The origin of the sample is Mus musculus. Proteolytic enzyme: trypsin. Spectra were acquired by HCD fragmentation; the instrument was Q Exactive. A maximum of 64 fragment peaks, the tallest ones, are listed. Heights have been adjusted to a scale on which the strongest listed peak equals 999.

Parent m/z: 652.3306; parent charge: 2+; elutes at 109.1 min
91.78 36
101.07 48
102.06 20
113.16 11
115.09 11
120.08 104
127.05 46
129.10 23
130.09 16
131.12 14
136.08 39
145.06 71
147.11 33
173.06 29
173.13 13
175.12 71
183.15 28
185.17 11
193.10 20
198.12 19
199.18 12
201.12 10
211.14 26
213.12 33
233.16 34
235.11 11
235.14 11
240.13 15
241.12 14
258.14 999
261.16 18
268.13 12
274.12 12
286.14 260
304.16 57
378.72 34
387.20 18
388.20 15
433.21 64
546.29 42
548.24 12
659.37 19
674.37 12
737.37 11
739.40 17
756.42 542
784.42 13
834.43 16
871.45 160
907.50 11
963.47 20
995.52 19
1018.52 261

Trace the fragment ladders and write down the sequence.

The precursor is at m/z 652.3306, its charge is 2+, and its neutral mass is 1302.647 Da.

Reading from the C-terminal end, the y series starts at water plus a proton (19.018):
y1 175.12: +156.10 = R
y2 304.16: +129.04 = E
y4 546.29: +242.13 = a gap that could be E + L/I, or K + N
y5 659.37: +113.08 = L/I
y6 756.42: +97.05 = P
y8 1018.52: +262.10 = a gap that could be D + F, or M + M
Final y -> MH+: 285.13 = a gap that could be E + R, or V + W

b ions: N-terminus first, starting mass one proton (1.007):
b1 173.06: +172.05 = D with the terminal +57.02
b2 286.14: +113.08 = L/I
b3 433.21: +147.07 = F
b4 548.24: +115.03 = D
b? 871.45: +323.21 = an unread stretch
Last b ion to MH+ minus water: 414.19 = an unread stretch

Between the cleavages of b 871.45 and y 546.29, by the precursor mass: 113.08 = L/I
Between the cleavages of b 871.45 and y 304.16, by the precursor mass: 129.05 = E

Assigned peptide [Carbamidomethyl]-DLFDPIIEER, theoretical mass 1302.646 Da. These steps cannot tell L from I.

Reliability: fairly confident
Competing matches: D[Carbamidomethyl]LFDPIIEER - doubtful
Marked peaks (best match): y1 175.12; y2 304.16; y4 546.29; y5 659.37; y6 756.42; y6++ 378.72; y8 1018.52; b1 173.06; b2 286.14; b3 433.21; b4 548.24; b7 871.45; y6-NH3 739.40; b2-H2O 268.13; a1 145.06; a2 258.14; int. PI-CO 183.15; int. PI 211.14; int. LF-CO 233.16; int. LF 261.16; imm(E) 102.06; imm(F) 120.08